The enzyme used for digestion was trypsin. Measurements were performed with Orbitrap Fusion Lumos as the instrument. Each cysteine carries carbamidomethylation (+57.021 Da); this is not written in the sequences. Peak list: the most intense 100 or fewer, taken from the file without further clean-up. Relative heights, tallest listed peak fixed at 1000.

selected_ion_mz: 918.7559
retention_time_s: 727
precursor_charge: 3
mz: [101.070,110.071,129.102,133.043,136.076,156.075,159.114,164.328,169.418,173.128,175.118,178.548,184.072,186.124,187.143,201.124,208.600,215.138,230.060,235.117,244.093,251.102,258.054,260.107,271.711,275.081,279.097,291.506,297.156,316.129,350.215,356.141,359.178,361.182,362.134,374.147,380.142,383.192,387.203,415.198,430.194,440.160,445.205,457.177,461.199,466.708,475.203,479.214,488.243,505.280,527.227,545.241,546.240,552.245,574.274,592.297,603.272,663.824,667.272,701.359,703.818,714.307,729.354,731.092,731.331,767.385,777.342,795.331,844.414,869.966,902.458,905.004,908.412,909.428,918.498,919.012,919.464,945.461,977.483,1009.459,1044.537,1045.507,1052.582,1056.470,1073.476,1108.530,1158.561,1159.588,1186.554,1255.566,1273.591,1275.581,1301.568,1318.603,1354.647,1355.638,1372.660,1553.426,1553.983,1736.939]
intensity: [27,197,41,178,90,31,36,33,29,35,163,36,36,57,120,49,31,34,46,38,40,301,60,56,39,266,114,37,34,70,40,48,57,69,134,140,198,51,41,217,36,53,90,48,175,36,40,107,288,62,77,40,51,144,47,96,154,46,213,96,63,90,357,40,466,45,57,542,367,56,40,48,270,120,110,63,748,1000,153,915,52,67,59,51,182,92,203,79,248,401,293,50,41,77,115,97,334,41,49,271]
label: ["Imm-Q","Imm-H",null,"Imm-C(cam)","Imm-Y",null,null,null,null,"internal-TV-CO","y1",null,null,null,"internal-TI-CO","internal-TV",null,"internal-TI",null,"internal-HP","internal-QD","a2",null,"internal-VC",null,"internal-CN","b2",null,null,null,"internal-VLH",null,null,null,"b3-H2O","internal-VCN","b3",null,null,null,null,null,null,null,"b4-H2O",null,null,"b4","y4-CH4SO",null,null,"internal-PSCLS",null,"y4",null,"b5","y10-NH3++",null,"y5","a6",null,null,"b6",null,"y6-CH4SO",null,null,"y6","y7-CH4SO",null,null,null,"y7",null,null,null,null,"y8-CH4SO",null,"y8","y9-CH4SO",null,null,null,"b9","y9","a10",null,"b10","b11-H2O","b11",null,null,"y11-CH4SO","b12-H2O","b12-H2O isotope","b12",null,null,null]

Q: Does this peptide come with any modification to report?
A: Reportable modification: yes; oxidation on M21.

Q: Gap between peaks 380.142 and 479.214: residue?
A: Gap 99.072: valine (V), residue mass 99.068.

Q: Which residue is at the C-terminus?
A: R = arginine.

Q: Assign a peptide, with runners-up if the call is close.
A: DYTVLHPSCLSVCNVTIQDTM(ox)ER (0.99)